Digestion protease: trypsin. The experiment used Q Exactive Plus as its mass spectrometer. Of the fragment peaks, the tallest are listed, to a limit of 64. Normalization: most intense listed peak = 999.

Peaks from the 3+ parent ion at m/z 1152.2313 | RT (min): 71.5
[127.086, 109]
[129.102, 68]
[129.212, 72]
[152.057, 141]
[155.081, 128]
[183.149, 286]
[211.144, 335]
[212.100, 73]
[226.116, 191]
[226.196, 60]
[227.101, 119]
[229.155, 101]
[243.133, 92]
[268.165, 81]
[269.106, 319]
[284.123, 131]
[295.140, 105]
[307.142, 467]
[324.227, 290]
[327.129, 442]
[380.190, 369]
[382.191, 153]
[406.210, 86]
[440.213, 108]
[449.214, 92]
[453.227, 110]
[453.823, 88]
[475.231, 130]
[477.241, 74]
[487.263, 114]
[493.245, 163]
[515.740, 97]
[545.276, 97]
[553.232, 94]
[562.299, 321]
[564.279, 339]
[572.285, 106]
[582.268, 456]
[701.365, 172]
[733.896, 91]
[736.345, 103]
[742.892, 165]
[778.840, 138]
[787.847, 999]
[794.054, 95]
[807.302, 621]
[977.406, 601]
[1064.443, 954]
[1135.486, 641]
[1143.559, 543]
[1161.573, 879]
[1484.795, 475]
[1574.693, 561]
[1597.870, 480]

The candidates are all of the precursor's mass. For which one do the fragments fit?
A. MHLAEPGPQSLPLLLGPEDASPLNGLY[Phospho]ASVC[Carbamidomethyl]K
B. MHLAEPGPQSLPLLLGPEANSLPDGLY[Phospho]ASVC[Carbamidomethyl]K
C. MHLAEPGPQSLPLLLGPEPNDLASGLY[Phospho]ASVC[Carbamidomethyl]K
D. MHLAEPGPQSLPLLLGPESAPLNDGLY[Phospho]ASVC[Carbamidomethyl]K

Answer C: MHLAEPGPQSLPLLLGPEPNDLASGLY[Phospho]ASVC[Carbamidomethyl]K.

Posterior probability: 99%
What each peak is: 127.09 int(PG-28); 129.10 y1-18; 155.08 int(PG); 183.15 int(LP-28); 211.14 int(LP); 212.10 int(PN); 226.12 int(PQ); 227.10 int(EP); 268.17 int(LGP); 269.11 b2; 284.12 int(EPG); 307.14 y2; 324.23 int(LPL); 327.13 int(PND); 380.19 int(PGPQ); 382.19 b3; 406.21 y3; 440.21 int(PNDL); 453.23 b4; 475.23 y4-18; 493.25 y4; 515.74 b10-18^2+; 564.28 y5; 572.29 b11-18^2+; 582.27 b5; 733.90 b14-18^2+; 736.35 b7; 742.89 b14^2+; 778.84 y14-18^2+; 787.85 y14^2+; 807.30 y6; 977.41 y8; 1064.44 y9; 1135.49 y10; 1143.56 b11-18; 1161.57 b11; 1484.80 b14; 1574.69 y14; 1597.87 b15